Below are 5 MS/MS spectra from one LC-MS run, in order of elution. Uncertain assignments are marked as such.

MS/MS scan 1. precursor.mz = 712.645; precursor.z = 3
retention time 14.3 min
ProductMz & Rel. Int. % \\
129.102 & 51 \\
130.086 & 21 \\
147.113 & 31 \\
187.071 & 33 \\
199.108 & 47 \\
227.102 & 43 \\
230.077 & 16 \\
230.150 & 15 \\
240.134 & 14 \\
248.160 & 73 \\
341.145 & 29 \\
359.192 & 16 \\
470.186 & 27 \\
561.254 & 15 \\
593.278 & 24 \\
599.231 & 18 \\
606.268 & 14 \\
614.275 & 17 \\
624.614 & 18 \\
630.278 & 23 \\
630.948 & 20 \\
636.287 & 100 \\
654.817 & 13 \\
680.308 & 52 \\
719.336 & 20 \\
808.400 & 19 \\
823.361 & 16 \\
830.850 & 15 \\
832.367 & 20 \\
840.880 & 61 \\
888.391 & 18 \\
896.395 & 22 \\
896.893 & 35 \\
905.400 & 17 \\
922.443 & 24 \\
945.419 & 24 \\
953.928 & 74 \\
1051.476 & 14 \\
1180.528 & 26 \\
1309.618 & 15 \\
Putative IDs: {"[Carbamyl]-GEPENEEKEENKSSEETK": "firm"}
Peak annotations:
147.113: y1+
248.160: y2+
593.278: y5+
680.308: y6+
808.400: y7+
922.443: y8+
1051.476: y9+
1180.528: y10+
654.817: y11++
719.336: y12++
840.880: y14++
905.400: y15++
953.928: y16++
636.287: y16+++
230.077: b2+
129.102: y1-H2O+
130.086: y1-NH3+
230.150: y2-H2O+
359.192: y3-H2O+
832.367: y14-NH3++
896.395: y15-H2O++
896.893: y15-NH3++
945.419: y16-NH3++
470.186: b8-NH3++
599.231: b10-NH3++
199.108: int. EP-CO
227.102: int. EP
341.145: int. PEN

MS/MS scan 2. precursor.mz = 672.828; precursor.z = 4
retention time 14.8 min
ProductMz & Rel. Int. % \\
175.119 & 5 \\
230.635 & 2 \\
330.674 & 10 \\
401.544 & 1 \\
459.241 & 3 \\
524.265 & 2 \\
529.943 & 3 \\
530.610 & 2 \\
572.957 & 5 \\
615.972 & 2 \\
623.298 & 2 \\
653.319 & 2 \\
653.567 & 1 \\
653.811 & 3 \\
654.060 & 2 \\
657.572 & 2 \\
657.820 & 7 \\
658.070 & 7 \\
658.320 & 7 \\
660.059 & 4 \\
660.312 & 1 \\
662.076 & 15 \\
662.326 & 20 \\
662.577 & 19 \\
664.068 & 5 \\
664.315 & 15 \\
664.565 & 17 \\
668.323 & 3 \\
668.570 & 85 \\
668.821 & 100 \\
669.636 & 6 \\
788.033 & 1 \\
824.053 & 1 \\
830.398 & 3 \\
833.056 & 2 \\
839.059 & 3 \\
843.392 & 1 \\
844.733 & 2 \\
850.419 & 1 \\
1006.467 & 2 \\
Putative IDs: {"[Carbamyl]-RKEQEEEEQKEREKEAERER": "good"}
Peak annotations:
175.119: y1+
230.635: y3++
330.674: y5++
459.241: y7++
401.544: y9+++
529.943: y12+++
572.957: y13+++
615.972: y14+++
830.398: y19+++
843.392: b6+
657.820: y10-NH3++
850.419: y13-NH3++
1006.467: b15-NH3++
668.323: parent-H2O++++
668.570: parent-NH3++++
658.320: y10-NH3++ isotope
668.821: parent-NH3++++ isotope

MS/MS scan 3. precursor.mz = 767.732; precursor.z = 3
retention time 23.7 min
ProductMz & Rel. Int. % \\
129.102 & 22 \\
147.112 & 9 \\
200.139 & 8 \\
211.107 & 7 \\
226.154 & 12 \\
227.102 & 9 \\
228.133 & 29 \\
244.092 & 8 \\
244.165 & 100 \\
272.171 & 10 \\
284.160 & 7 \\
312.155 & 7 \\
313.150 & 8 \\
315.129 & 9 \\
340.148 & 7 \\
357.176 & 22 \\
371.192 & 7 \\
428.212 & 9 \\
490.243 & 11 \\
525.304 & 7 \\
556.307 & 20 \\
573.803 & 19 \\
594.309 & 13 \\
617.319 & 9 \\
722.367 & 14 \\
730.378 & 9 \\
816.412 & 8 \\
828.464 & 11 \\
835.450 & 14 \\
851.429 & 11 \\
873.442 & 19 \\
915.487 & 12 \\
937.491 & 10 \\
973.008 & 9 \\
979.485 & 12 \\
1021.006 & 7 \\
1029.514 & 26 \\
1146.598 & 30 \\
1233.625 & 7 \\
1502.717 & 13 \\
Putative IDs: {"LNEAKEEFTSGGPLGQKRDPK": "good"}
Peak annotations:
147.112: y1+
244.165: y2+
828.464: y7+
873.442: y16++
937.491: y17++
973.008: y18++
228.133: b2+
357.176: b3+
428.212: b4+
556.307: b5+
1029.514: b19++
129.102: y1-H2O+
226.154: y2-H2O+
211.107: b2-NH3+
340.148: b3-NH3+
1021.006: b19-NH3++
200.139: a2+
244.092: int. NE
315.129: int. NEA

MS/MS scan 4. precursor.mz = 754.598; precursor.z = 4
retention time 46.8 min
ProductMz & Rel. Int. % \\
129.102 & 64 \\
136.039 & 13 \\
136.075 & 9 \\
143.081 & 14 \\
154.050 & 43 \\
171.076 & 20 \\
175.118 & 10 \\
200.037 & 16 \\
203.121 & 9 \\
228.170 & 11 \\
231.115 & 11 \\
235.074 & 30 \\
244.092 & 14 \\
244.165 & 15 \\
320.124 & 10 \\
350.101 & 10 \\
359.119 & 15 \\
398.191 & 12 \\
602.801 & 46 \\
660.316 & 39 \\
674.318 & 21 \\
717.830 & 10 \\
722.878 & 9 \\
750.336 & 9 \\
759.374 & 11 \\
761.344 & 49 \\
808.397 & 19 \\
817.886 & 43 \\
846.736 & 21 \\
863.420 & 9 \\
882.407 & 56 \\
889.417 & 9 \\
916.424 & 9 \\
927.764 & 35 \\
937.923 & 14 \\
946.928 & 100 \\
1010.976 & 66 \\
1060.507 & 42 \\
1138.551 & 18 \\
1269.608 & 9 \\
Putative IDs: {"SM[Oxidation]DQDFGVVKEEISDDNARLPC[Carbamidomethyl]FNGR": "firm"}
Peak annotations:
175.118: y1+
750.336: y6+
863.420: y7+
602.801: y10++
660.316: y11++
717.830: y12++
761.344: y13++
817.886: y14++
882.407: y15++
946.928: y16++
1010.976: y17++
674.318: y17+++
1060.507: y18++
1138.551: y20++
759.374: y20+++
808.397: y21+++
1269.608: y22++
846.736: y22+++
889.417: y23+++
927.764: y24+++
235.074: b2+
350.101: b3+
937.923: y16-H2O++
171.076: b2-CH4SO+
228.170: int. VK
244.092: int. DQ
320.124: int. DFG
359.119: int. DQD

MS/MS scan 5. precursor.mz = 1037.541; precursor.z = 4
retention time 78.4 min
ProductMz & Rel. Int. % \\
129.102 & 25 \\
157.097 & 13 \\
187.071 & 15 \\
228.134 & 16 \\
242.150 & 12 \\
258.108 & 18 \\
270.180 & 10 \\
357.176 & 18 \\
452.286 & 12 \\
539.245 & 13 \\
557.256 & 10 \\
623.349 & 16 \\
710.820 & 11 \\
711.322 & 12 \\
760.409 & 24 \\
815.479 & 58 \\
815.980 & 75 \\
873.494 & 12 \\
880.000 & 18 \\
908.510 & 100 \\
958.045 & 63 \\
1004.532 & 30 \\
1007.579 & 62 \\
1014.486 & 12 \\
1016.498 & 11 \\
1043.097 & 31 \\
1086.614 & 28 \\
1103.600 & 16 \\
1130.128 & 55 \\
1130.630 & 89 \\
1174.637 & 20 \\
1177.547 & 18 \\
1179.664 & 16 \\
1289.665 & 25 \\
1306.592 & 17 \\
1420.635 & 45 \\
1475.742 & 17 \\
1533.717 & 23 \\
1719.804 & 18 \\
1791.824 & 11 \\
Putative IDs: {"[Acetyl]-ILTVEDHYYEGGIGEAVSSAVVGEPGITVTHLAVNRVPR": "tentative"}
Peak annotations:
815.479: y15++
880.000: y16++
908.510: y17++
958.045: y18++
1007.579: y19++
1043.097: y20++
1086.614: y21++
1130.128: y22++
1179.664: y23++
228.134: int. GGI
258.108: int. GEA
270.180: int. AVV
357.176: int. EGGI
815.980: y15++ isotope
1130.630: y22++ isotope

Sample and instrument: The origin of the sample is Homo sapiens. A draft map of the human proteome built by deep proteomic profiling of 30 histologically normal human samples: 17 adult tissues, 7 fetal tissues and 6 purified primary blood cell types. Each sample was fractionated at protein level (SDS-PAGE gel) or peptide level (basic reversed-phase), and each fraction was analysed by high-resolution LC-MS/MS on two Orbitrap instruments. Experimental condition: clinical group: histologically normal; time: fetal; material: testis; extract: basic reversed-phase peptide fractionation; method: basic reversed-phase fractionation, LTQ Orbitrap Elite; fraction: 21. Proteolysis was carried out with trypsin. Fragmentation by HCD.